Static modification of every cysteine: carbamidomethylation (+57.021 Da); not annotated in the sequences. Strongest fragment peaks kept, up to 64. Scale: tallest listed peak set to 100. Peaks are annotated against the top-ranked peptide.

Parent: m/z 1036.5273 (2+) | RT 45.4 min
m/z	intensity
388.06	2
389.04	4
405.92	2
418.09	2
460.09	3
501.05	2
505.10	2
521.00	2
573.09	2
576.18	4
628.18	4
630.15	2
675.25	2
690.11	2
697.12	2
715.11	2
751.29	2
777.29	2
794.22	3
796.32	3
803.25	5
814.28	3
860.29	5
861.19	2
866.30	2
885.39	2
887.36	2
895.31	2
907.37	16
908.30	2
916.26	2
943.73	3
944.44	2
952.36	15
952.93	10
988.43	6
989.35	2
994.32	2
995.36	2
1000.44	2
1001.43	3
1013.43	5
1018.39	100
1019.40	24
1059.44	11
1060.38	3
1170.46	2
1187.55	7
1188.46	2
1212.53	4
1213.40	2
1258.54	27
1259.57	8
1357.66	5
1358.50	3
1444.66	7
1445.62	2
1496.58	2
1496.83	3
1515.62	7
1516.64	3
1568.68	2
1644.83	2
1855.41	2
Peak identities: 1258.54 y(13)+ | 952.36 y(19)++ | 1059.44 y(11)+ | 1259.57 y(13)+ isotope | 1515.62 y(16)+ | 1444.66 y(15)+ | 1187.55 y(12)+ | 988.43 y(10)+ | 860.29 y(9)+ | 1357.66 y(14)+ | 1013.43 b(10)+ | 803.25 y(8)+ | 1212.53 b(12)+ | 628.18 b(6)+ | 576.18 y(6)+ | 1358.50 y(14)+ isotope | 1516.64 y(16)+ isotope | 796.32 b(8)-H2O+ | 814.28 b(8)+ | 1060.38 y(11)+ isotope | 505.10 y(5)+ | 418.09 y(4)+ | 697.12 b(7)-H2O+ | 1188.46 y(12)+ isotope | 861.19 y(9)+ isotope | 1496.58 b(15)+ | 1445.62 y(15)+ isotope | 1170.46 y(12)-NH3+ | 989.35 y(10)+ isotope | 675.25 y(7)+ | 1213.40 b(12)+ isotope | 885.39 b(9)+
Likeliest peptide: PAPYQASVAQAQGQVASAEAK
Certainty: 0.99
Formula: C89H142N26O31 | Mass error: +3.2 ppm | Matched intensity: 43% | Specificity: one end was not made by the enzyme

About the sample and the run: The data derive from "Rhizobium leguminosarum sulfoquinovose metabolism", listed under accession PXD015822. Source species: Rhizobium cf. leguminosarum. Protein cleavage by trypsin. Setup: LTQ Orbitrap Elite, CID. Fragment m/z values are accurate only to about 0.5.